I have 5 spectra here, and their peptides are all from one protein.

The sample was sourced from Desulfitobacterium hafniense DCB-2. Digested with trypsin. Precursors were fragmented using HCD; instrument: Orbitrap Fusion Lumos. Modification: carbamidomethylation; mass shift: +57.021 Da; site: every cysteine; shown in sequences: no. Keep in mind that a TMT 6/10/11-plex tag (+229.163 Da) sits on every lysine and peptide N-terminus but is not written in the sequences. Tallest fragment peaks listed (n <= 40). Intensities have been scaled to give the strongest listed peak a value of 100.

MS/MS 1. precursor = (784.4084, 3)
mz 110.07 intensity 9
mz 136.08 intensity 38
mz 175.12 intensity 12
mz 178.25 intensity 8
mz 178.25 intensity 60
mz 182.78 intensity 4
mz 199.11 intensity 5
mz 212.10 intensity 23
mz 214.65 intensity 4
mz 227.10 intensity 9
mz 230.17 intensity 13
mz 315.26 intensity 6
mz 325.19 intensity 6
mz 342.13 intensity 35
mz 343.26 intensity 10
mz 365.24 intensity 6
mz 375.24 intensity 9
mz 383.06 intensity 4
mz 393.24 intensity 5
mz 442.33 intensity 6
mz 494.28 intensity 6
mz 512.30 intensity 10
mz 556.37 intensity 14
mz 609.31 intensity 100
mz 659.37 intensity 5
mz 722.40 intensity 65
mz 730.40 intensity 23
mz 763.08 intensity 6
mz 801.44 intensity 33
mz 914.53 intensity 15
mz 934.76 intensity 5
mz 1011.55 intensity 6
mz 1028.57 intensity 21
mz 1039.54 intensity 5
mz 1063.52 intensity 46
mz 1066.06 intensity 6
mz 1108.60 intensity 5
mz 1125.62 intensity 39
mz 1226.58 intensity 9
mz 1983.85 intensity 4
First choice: YTDLPEDYPNLAAFHTVR
Posterior probability: 99%
Alternatives: none
Interpreted peaks:
mz 110.07 intensity 9 "imm(H)"
mz 136.08 intensity 38 "imm(Y)"
mz 175.12 intensity 12 "y(1)"
mz 178.25 intensity 8 "unassigned"
mz 178.25 intensity 60 "unassigned"
mz 182.78 intensity 4 "unassigned"
mz 199.11 intensity 5 "PE-CO internal"
mz 212.10 intensity 23 "PN internal"
mz 214.65 intensity 4 "unassigned"
mz 227.10 intensity 9 "PE internal"
mz 230.17 intensity 13 "whole tag"
mz 315.26 intensity 6 "unassigned"
mz 325.19 intensity 6 "PNL internal"
mz 342.13 intensity 35 "PED internal"
mz 343.26 intensity 10 "unassigned"
mz 365.24 intensity 6 "a(1)"
mz 375.24 intensity 9 "y(3)"
mz 383.06 intensity 4 "unassigned"
mz 393.24 intensity 5 "b(1)"
mz 442.33 intensity 6 "unassigned"
mz 494.28 intensity 6 "b(2)"
mz 512.30 intensity 10 "y(4)"
mz 556.37 intensity 14 "unassigned"
mz 609.31 intensity 100 "b(3)"
mz 659.37 intensity 5 "y(5)"
mz 722.40 intensity 65 "b(4)"
mz 730.40 intensity 23 "y(6)"
mz 763.08 intensity 6 "unassigned"
mz 801.44 intensity 33 "y(7)"
mz 914.53 intensity 15 "y(8)"
mz 934.76 intensity 5 "unassigned"
mz 1011.55 intensity 6 "y(9)-NH3"
mz 1028.57 intensity 21 "y(9)"
mz 1039.54 intensity 5 "unassigned"
mz 1063.52 intensity 46 "b(7)"
mz 1066.06 intensity 6 "unassigned"
mz 1108.60 intensity 5 "y(10)-NH3"
mz 1125.62 intensity 39 "y(10)"
mz 1226.58 intensity 9 "b(8)"
mz 1983.85 intensity 4 "unassigned"

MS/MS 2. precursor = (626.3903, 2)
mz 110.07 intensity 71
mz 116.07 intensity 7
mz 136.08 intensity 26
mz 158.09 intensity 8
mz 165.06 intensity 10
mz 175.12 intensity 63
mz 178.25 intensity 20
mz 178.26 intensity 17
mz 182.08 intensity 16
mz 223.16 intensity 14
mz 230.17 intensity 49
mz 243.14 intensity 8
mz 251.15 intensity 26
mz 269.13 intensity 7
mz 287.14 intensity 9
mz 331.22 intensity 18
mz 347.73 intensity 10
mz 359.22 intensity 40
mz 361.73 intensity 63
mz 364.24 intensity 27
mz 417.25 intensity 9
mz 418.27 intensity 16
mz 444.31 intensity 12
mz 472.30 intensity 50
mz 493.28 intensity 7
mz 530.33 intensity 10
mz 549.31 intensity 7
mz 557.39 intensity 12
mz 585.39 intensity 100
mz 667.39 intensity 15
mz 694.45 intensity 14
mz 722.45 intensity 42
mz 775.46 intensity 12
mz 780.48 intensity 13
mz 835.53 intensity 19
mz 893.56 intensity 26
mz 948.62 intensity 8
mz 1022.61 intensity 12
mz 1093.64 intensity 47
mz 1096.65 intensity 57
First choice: ELLHLLER
Posterior probability: 99%
Alternatives: none
Interpreted peaks:
mz 110.07 intensity 71 "imm(H)"
mz 116.07 intensity 7 "unassigned"
mz 136.08 intensity 26 "unassigned"
mz 158.09 intensity 8 "y(1)-NH3"
mz 165.06 intensity 10 "unassigned"
mz 175.12 intensity 63 "y(1)"
mz 178.25 intensity 20 "unassigned"
mz 178.26 intensity 17 "unassigned"
mz 182.08 intensity 16 "unassigned"
mz 223.16 intensity 14 "LH-CO internal"
mz 230.17 intensity 49 "whole tag"
mz 243.14 intensity 8 "LE internal"
mz 251.15 intensity 26 "LH internal"
mz 269.13 intensity 7 "unassigned"
mz 287.14 intensity 9 "y(2)-NH3"
mz 331.22 intensity 18 "a(1)"
mz 347.73 intensity 10 "unassigned"
mz 359.22 intensity 40 "b(1)"
mz 361.73 intensity 63 "b(4)²⁺"
mz 364.24 intensity 27 "LLH internal"
mz 417.25 intensity 9 "y(3)"
mz 418.27 intensity 16 "b(5)²⁺"
mz 444.31 intensity 12 "a(2)"
mz 472.30 intensity 50 "b(2)"
mz 493.28 intensity 7 "HLLE internal"
mz 530.33 intensity 10 "y(4)"
mz 549.31 intensity 7 "unassigned"
mz 557.39 intensity 12 "a(3)"
mz 585.39 intensity 100 "b(3)"
mz 667.39 intensity 15 "y(5)"
mz 694.45 intensity 14 "a(4)"
mz 722.45 intensity 42 "b(4)"
mz 775.46 intensity 12 "unassigned"
mz 780.48 intensity 13 "y(6)"
mz 835.53 intensity 19 "b(5)"
mz 893.56 intensity 26 "y(7)"
mz 948.62 intensity 8 "b(6)"
mz 1022.61 intensity 12 "unassigned"
mz 1093.64 intensity 47 "unassigned"
mz 1096.65 intensity 57 "unassigned"

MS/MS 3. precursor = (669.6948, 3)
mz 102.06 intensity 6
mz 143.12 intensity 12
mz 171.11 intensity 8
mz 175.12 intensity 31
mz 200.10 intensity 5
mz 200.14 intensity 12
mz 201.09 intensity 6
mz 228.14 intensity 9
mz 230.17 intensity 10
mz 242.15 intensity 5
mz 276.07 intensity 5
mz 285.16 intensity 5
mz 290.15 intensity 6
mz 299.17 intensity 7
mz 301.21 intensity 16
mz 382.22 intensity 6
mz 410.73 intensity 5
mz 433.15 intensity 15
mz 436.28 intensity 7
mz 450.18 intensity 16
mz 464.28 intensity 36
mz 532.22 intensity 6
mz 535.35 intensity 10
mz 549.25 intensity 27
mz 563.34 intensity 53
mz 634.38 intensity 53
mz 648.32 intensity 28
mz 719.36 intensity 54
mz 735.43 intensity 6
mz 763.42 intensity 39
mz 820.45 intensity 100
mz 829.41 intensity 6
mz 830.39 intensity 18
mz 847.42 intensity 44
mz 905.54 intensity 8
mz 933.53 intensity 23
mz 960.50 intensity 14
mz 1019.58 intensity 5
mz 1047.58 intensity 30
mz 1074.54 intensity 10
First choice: AYVAEGLNIQAVVCDR
Posterior probability: 99%
Alternatives: none
Interpreted peaks:
mz 102.06 intensity 6 "imm(E)"
mz 143.12 intensity 12 "VA-CO internal"
mz 171.11 intensity 8 "VA internal"
mz 175.12 intensity 31 "y(1)"
mz 200.10 intensity 5 "QA internal"
mz 200.14 intensity 12 "LN-CO internal"
mz 201.09 intensity 6 "AE internal"
mz 228.14 intensity 9 "LN internal"
mz 230.17 intensity 10 "whole tag"
mz 242.15 intensity 5 "IQ internal"
mz 276.07 intensity 5 "CD internal"
mz 285.16 intensity 5 "GLN internal"
mz 290.15 intensity 6 "y(2)"
mz 299.17 intensity 7 "QAV internal"
mz 301.21 intensity 16 "b(1)"
mz 382.22 intensity 6 "unassigned"
mz 410.73 intensity 5 "unassigned"
mz 433.15 intensity 15 "y(3)-NH3"
mz 436.28 intensity 7 "a(2)"
mz 450.18 intensity 16 "y(3)"
mz 464.28 intensity 36 "b(2)"
mz 532.22 intensity 6 "y(4)-NH3"
mz 535.35 intensity 10 "a(3)"
mz 549.25 intensity 27 "y(4)"
mz 563.34 intensity 53 "b(3)"
mz 634.38 intensity 53 "b(4)"
mz 648.32 intensity 28 "y(5)"
mz 719.36 intensity 54 "y(6)"
mz 735.43 intensity 6 "a(5)"
mz 763.42 intensity 39 "b(5)"
mz 820.45 intensity 100 "b(6)"
mz 829.41 intensity 6 "y(7)-H2O"
mz 830.39 intensity 18 "y(7)-NH3"
mz 847.42 intensity 44 "y(7)"
mz 905.54 intensity 8 "a(7)"
mz 933.53 intensity 23 "b(7)"
mz 960.50 intensity 14 "y(8)"
mz 1019.58 intensity 5 "a(8)"
mz 1047.58 intensity 30 "b(8)"
mz 1074.54 intensity 10 "y(9)"

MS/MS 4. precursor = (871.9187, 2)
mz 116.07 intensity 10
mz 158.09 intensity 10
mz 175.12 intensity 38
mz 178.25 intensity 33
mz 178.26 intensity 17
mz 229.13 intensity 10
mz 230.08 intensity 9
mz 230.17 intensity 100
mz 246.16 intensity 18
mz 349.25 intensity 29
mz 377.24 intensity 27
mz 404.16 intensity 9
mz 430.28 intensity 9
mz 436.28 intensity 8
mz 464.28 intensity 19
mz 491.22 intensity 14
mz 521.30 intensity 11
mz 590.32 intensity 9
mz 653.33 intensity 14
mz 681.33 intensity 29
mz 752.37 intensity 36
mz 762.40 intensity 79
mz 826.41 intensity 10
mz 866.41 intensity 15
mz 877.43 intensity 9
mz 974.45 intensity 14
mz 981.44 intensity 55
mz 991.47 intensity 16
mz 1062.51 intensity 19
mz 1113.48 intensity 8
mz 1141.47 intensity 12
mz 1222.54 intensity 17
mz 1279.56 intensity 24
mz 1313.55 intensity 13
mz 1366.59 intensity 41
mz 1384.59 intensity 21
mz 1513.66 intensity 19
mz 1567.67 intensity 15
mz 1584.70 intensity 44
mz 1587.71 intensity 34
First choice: FSGCANDCTAAIAR
Posterior probability: 99%
Alternatives: none
Interpreted peaks:
mz 116.07 intensity 10 "unassigned"
mz 158.09 intensity 10 "y(1)-NH3"
mz 175.12 intensity 38 "y(1)"
mz 178.25 intensity 33 "unassigned"
mz 178.26 intensity 17 "unassigned"
mz 229.13 intensity 10 "y(2)-NH3"
mz 230.08 intensity 9 "ND internal"
mz 230.17 intensity 100 "whole tag"
mz 246.16 intensity 18 "y(2)"
mz 349.25 intensity 29 "a(1)"
mz 377.24 intensity 27 "b(1)"
mz 404.16 intensity 9 "CTAA internal"
mz 430.28 intensity 9 "y(4)"
mz 436.28 intensity 8 "a(2)"
mz 464.28 intensity 19 "b(2)"
mz 491.22 intensity 14 "unassigned"
mz 521.30 intensity 11 "b(3)"
mz 590.32 intensity 9 "unassigned"
mz 653.33 intensity 14 "a(4)"
mz 681.33 intensity 29 "b(4)"
mz 752.37 intensity 36 "b(5)"
mz 762.40 intensity 79 "y(7)"
mz 826.41 intensity 10 "unassigned"
mz 866.41 intensity 15 "b(6)"
mz 877.43 intensity 9 "y(8)"
mz 974.45 intensity 14 "y(9)-NH3"
mz 981.44 intensity 55 "b(7)"
mz 991.47 intensity 16 "y(9)"
mz 1062.51 intensity 19 "y(10)"
mz 1113.48 intensity 8 "a(8)"
mz 1141.47 intensity 12 "b(8)"
mz 1222.54 intensity 17 "y(11)"
mz 1279.56 intensity 24 "y(12)"
mz 1313.55 intensity 13 "b(10)"
mz 1366.59 intensity 41 "y(13)"
mz 1384.59 intensity 21 "b(11)"
mz 1513.66 intensity 19 "unassigned"
mz 1567.67 intensity 15 "unassigned"
mz 1584.70 intensity 44 "unassigned"
mz 1587.71 intensity 34 "unassigned"

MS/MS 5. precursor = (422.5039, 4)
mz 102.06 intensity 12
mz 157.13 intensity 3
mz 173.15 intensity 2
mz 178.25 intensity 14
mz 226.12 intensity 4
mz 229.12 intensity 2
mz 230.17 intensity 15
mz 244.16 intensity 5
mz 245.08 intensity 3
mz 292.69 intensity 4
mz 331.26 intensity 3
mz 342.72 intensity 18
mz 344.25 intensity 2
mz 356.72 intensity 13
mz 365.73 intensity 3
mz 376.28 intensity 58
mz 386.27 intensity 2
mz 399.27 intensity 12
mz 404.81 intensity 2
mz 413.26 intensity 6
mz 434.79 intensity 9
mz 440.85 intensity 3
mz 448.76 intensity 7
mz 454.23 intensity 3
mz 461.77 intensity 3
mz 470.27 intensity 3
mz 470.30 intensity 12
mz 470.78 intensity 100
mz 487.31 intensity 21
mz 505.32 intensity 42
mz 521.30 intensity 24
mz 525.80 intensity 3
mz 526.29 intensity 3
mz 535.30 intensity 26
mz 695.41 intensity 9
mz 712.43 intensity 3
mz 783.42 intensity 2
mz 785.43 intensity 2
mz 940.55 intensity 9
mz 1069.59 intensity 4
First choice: RTPQLDELEK
Posterior probability: 99%
Alternatives: none
Interpreted peaks:
mz 102.06 intensity 12 "imm(E)"
mz 157.13 intensity 3 "unassigned"
mz 173.15 intensity 2 "unassigned"
mz 178.25 intensity 14 "unassigned"
mz 226.12 intensity 4 "PQ internal"
mz 229.12 intensity 2 "LD internal"
mz 230.17 intensity 15 "whole tag"
mz 244.16 intensity 5 "y(2)-H2O²⁺"
mz 245.08 intensity 3 "DE internal"
mz 292.69 intensity 4 "b(3)²⁺"
mz 331.26 intensity 3 "unassigned"
mz 342.72 intensity 18 "unassigned"
mz 344.25 intensity 2 "unassigned"
mz 356.72 intensity 13 "b(4)²⁺"
mz 365.73 intensity 3 "unassigned"
mz 376.28 intensity 58 "y(1)"
mz 386.27 intensity 2 "b(1)"
mz 399.27 intensity 12 "unassigned"
mz 404.81 intensity 2 "unassigned"
mz 413.26 intensity 6 "b(5)²⁺"
mz 434.79 intensity 9 "unassigned"
mz 440.85 intensity 3 "unassigned"
mz 448.76 intensity 7 "unassigned"
mz 454.23 intensity 3 "PQLD internal"
mz 461.77 intensity 3 "b(6)-H2O²⁺"
mz 470.27 intensity 3 "unassigned"
mz 470.30 intensity 12 "b(2)-NH3"
mz 470.78 intensity 100 "b(6)²⁺"
mz 487.31 intensity 21 "y(2)-H2O"
mz 505.32 intensity 42 "y(2)"
mz 521.30 intensity 24 "unassigned"
mz 525.80 intensity 3 "unassigned"
mz 526.29 intensity 3 "b(7)-H2O²⁺"
mz 535.30 intensity 26 "b(7)²⁺"
mz 695.41 intensity 9 "b(4)-NH3"
mz 712.43 intensity 3 "b(4)"
mz 783.42 intensity 2 "unassigned"
mz 785.43 intensity 2 "unassigned"
mz 940.55 intensity 9 "b(6)"
mz 1069.59 intensity 4 "b(7)"

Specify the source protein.
Sulfite reductase, dissimilatory-type alpha subunit (Dhaf_0252, B8G0Q1).

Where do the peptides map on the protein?
RTPQLDELEK (5-14), ELLHLLER (36-43), YTDLPEDYPNLAAFHTVR (71-88), FSGCANDCTAAIAR (204-217), AYVAEGLNIQAVVCDR (239-254).

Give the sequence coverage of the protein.
The peptides cover 66 of the 397 residues, i.e. 17%.